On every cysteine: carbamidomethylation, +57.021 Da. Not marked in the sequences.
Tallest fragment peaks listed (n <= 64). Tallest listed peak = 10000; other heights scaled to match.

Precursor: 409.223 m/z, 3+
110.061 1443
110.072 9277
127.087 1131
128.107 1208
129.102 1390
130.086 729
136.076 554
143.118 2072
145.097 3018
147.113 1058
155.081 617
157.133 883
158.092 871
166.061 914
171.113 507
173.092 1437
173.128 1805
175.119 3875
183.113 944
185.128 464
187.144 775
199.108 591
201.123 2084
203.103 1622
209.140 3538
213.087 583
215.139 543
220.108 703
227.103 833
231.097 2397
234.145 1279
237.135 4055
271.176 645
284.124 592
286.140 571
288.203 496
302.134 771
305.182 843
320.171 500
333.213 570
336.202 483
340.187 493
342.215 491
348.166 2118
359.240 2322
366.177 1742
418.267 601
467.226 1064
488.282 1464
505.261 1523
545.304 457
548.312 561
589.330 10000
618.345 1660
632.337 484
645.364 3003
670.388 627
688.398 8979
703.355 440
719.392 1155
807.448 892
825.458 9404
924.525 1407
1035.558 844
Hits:
- ATEVHVTEALR	0.99
Molecular formula: C52H88N16O18
Monoisotopic mass: 1224.6463 Da
Bonds covered: 9 of 10
Neutral mass: 1224.647 Da
Cleavage: one end was not made by the enzyme
Interpreted peaks: 110.072 (imm. H), 145.097 (a2), 155.081 (b2-H2O), 157.133 (int(AL-CO)), 158.092 (y1-NH3), 173.092 (b2), 173.128 (int(VT-CO)), 175.119 (y1), 183.113 (int(VT-H2O)), 185.128 (int(AL)), 201.123 (int(VT)), 203.103 (int(TE-CO)), 209.140 (int(VH-CO)), 213.087 (int(TE-H2O)), 231.097 (int(TE)), 237.135 (int(VH)), 271.176 (y2-NH3), 284.124 (b3-H2O), 288.203 (y2), 302.134 (b3), 336.202 (int(VHV)), 342.215 (y3-NH3), 348.166 (int(EVH-H2O)), 359.240 (y3), 366.177 (int(EVH)), 467.226 (int(TEVH)), 488.282 (y4), 589.330 (y5), 670.388 (y6-H2O), 688.398 (y6), 807.448 (y7-H2O), 825.458 (y7), 924.525 (y8), 1035.558 (y9-H2O)

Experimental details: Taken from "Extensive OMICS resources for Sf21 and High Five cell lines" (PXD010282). The study covers Spodoptera frugiperda and Trichoplusia ni. Sample details: strain: Sf21; material: cells; extract: tryptic peptides, high pH reversed-phase prefractionated; method: MaxQuant Andromeda peak list, HCD FTMS. The proteins were cleaved with trypsin. Fragment m/z values are singly charged equivalents where a charge could be assigned, and as recorded otherwise.